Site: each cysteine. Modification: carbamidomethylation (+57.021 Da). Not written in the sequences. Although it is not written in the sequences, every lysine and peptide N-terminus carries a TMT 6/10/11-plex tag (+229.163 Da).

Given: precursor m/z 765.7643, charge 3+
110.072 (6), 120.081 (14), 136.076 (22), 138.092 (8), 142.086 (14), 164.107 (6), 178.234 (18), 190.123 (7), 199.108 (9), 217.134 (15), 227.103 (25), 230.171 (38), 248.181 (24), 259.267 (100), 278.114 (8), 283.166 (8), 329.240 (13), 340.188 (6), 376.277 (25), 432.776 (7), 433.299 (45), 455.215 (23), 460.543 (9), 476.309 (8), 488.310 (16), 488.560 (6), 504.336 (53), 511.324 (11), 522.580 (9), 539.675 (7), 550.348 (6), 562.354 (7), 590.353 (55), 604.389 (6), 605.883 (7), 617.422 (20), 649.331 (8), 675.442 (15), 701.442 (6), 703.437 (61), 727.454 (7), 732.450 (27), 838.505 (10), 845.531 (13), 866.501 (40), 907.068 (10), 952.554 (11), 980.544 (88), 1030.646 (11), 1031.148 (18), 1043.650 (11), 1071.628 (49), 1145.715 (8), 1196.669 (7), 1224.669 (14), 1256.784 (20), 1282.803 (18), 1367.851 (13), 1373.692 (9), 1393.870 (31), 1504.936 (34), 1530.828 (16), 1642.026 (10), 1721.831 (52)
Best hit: VFNLYNPFPEIDIAGK
Reliability: 0.99
Calculated monoisotopic mass: 2294.2717 Da
Precursor error: -0.3 ppm
Explained intensity: 55%
Cleavages seen: 13 of 15
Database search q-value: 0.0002
Source protein: Spore germination lipase LipC (lipC, P42969)
Protein positions: 133-148
Protein's organism: Bacillus subtilis
Stretches of unproven order: P7-F8, P9-E10
Labelled peaks: y1 at 376.277 | y2 at 433.299 | y3 at 504.336 | y4 at 617.422 | y5 at 732.450 | y6 at 845.531 | y8 at 1071.628 | b1 at 329.240 | b2 at 476.309 | b3 at 590.353 | b4 at 703.437 | b5 at 866.501 | b6 at 980.544 | b8 at 1224.669 | a3 at 562.354 | a4 at 675.442 | a5 at 838.505 | a6 at 952.554 | a8 at 1196.669 | internal PE-CO at 199.108 | internal PE at 227.103 | internal YN at 278.114 | internal PEI at 340.188 | internal PEID at 455.215 | imm. F at 120.081 | imm. Y at 136.076 | intact tag at 230.171

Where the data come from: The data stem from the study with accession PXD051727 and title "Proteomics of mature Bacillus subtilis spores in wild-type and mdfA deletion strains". Biological source: Bacillus subtilis PY79. The sample: strain: PY79; material: mature spores; extract: high pH reversed-phase peptide fraction; fraction: 7. Digested with trypsin. The peptides were measured on Orbitrap Fusion.